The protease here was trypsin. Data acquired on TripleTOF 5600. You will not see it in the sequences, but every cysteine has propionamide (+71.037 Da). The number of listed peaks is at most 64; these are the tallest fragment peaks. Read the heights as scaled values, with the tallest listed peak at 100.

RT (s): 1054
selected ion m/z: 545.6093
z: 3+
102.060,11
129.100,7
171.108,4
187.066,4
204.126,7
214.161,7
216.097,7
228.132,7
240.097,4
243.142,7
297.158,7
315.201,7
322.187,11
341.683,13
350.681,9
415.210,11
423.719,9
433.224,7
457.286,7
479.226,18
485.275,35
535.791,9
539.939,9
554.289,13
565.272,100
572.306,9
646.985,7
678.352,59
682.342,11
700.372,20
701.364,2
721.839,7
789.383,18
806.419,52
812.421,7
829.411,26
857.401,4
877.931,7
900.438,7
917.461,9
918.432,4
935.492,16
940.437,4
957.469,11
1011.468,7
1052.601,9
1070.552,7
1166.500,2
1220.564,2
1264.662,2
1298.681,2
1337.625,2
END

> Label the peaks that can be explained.
322.187 = y2; 565.272 = y4; 678.352 = y5; 806.419 = y6; 485.275 = b5; 243.142 = b5++; 572.306 = b6; 700.372 = b7; 350.681 = b7++; 829.411 = b8; 415.210 = b8++; 957.469 = b9; 1070.552 = b10; 433.224 = y3-H2O; 789.383 = y6-NH3; 917.461 = y7-H2O; 918.432 = y7-NH3; 297.158 = b3-H2O; 554.289 = b6-H2O; 682.342 = b7-H2O; 341.683 = b7-H2O++; 940.437 = b9-NH3; 721.839 = b13-H2O++; 539.939 = precursor-NH3+++; 216.097 = int. SQ

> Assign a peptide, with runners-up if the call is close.
DAKGISQEQLNEFR
How sure: very high, 99%

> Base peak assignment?
The peak at m/z 565.272 comes from y4, that is, the last 4 residues (NEFR), charge 1+.

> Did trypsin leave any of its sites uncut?
1 found, after K3.